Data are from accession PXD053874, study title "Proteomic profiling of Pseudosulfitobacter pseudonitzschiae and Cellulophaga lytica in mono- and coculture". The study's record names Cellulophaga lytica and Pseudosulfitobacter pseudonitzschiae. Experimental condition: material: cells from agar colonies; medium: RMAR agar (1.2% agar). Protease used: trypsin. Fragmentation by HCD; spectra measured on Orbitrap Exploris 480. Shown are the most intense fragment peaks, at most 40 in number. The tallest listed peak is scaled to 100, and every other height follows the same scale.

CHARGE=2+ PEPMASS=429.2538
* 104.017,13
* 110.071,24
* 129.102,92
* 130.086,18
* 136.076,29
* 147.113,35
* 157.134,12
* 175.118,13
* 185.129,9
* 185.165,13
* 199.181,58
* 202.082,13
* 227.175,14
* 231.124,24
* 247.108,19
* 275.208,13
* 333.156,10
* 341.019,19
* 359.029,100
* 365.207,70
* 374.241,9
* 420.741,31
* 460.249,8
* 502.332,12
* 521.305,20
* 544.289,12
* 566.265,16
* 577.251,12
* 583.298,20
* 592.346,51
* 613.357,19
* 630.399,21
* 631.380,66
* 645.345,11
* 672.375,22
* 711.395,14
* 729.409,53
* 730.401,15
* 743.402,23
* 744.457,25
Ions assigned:
  110.07 Imm-H
  129.10 y1-H2O
  130.09 y1-NH3
  147.11 y1
  333.16 int. AFN
  365.21 y6(2+)
  374.24 y3
  420.74 prec-NH3(2+)
  521.31 y4
  592.35 y5
  711.40 b6
  729.41 y6
Putative IDs: {"KHAFNLK": "firm"}
Mods: none | Formula: C40H64N12O9 | Theoretical neutral mass: 856.4919 Da | Precursor mass error: +1.3 ppm | Share of listed intensity explained: 40% | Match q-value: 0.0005 | Protein match: Xylose isomerase domain-containing protein TIM barrel (Celly_1669, F0RAT7) | Protein positions: 34-40 | Observed mass: 856.493 Da | Residues the ladder does not order: N5-L6